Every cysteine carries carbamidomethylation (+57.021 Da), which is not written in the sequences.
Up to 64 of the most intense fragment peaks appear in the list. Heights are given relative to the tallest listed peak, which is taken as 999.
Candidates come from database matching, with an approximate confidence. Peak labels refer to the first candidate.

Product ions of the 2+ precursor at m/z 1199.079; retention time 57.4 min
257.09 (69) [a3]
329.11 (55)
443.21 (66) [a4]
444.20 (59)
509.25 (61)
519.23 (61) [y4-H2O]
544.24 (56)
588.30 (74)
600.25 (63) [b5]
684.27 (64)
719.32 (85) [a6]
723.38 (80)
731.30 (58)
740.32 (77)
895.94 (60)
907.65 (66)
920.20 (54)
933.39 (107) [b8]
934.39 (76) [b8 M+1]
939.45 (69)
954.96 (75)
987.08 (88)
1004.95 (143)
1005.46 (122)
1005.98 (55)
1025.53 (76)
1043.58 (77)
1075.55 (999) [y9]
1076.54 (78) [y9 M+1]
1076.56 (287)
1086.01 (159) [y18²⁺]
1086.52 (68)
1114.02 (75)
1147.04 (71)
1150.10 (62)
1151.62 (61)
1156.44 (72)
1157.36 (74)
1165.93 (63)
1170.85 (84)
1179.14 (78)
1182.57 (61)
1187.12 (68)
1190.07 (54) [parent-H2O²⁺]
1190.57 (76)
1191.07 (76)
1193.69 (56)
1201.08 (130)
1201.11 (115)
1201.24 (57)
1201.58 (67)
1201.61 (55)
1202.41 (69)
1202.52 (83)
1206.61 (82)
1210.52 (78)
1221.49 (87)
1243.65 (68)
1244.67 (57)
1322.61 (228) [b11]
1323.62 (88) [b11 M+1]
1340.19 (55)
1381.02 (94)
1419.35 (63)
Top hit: NLGWEFGEFEIPEQALNTFR (very likely, 90%)
Formula: C111H157N27O33; Monoisotopic mass: 2396.1437 Da; Bond coverage: 4 of 19; Observed mass: 2396.143 Da; Order taken from the database: N1-L2, G3-E5, F6-E8, F9-I11, P12-R20

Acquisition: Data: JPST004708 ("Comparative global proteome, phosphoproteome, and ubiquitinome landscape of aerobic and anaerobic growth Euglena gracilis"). Taxon: Euglena gracilis. Guanidine lysis, reduction/alkylation, methanol/chloroform precipitation, Trypsin/Lys-C digestion; K-epsilon-GG peptide immunoaffinity enrichment; nanoElute 2 LC with timsTOF HT, 60 min DDA, FragPipe search. Enzymatic digestion was performed using trypsin. MS2 resolution: low (0.5 m/z tolerance).